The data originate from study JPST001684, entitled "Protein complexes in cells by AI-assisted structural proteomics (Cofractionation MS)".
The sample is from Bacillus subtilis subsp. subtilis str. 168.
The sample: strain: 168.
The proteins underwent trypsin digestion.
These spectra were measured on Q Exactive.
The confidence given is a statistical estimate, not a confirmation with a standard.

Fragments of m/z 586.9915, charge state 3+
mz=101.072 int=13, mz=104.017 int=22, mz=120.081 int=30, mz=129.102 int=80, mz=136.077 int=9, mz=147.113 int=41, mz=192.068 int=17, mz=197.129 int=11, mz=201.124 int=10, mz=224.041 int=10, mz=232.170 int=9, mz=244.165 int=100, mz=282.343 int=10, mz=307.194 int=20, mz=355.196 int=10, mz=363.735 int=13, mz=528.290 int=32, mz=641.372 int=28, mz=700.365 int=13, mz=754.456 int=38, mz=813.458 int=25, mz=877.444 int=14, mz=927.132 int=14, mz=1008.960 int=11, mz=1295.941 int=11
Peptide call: KRNEILQLM[Oxidation]MIEPK [possible] or KRNEILQLMM[Oxidation]IEPK [possible]
Localization is not certain.
Source protein: Vegetative protein 296 (sufC, P80866) | Protein positions: 154-167 | Protein's organism: Bacillus subtilis | Measured neutral mass: 1757.953 Da
Fragment ions (best match):
immonium Q	101.072
y1-H2O	129.102
y1	147.113
y2	244.165
y3-H2O	355.196
b4	528.290
b5	641.372
y6-CH4SO	700.365
b6	754.456
y7-CH4SO	813.458
y7	877.444